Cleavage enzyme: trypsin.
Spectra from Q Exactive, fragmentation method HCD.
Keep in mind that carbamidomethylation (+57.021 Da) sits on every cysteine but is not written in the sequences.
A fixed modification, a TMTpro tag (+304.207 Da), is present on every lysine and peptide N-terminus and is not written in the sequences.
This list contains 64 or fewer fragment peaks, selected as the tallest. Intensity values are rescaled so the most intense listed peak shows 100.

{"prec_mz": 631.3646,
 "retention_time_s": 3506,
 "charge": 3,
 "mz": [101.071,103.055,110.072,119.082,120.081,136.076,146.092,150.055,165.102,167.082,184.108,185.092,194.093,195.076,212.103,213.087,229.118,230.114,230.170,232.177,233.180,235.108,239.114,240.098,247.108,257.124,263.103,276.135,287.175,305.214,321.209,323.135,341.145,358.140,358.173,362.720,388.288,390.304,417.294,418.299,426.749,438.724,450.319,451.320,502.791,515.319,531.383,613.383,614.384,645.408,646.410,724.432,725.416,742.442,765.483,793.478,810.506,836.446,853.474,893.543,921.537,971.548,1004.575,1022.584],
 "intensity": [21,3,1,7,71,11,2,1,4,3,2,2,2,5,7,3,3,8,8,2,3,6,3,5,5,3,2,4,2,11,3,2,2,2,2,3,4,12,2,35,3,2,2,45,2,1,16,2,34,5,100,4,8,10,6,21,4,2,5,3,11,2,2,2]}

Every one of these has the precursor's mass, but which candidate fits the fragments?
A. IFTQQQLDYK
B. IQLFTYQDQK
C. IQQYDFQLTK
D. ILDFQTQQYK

D.

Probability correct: 99%
Matched peaks:
y1	451.320
y2	614.384
y3	742.442
y5	971.548
b1	418.299
b2	531.383
b3	646.410
b4	793.478
b5	921.537
b6	1022.584
y3-H2O	724.432
y3-NH3	725.416
y4-NH3	853.474
b6-H2O	1004.575
a1	390.304
a4	765.483
a5	893.543
int QT-H2O	212.103
int LD	229.118
int QT	230.114
int DF-CO	235.108
int QQ	257.124
int DF	263.103
int FQ	276.135
int QTQ	358.173
immonium Q	101.071
immonium F	120.081
immonium Y	136.076
cleaved tag	305.214